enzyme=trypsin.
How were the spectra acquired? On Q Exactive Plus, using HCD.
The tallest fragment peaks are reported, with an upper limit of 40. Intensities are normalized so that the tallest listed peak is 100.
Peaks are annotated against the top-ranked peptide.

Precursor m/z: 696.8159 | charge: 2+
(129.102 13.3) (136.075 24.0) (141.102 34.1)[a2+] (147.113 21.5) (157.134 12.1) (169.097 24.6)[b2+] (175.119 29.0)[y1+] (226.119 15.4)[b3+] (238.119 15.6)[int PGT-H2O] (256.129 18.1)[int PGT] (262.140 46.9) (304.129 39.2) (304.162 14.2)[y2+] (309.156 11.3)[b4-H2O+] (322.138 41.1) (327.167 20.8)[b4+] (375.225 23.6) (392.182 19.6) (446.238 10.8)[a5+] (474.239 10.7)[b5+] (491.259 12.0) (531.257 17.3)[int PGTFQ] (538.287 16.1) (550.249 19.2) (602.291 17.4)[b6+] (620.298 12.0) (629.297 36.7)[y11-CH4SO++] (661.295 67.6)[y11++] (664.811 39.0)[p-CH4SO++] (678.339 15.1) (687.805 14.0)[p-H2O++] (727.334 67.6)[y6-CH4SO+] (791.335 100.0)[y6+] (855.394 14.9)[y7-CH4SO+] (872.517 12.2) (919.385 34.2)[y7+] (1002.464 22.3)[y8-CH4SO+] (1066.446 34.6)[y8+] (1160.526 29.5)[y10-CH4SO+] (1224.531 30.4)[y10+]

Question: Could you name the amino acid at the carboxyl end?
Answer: R = arginine.

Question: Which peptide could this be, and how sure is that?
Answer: APGTFQPNM[Oxidation]EER (firm)

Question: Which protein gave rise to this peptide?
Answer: Dirigent protein (AXG93_406s1110, A0A176VBD4), residues 185 to 196; number of other genes with the same peptide: 2.

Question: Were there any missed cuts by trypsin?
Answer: No site was missed.

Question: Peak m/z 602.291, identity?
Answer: That's b6+ at m/z 602.291, in other words the first 6 residues (APGTFQ), charge 1+.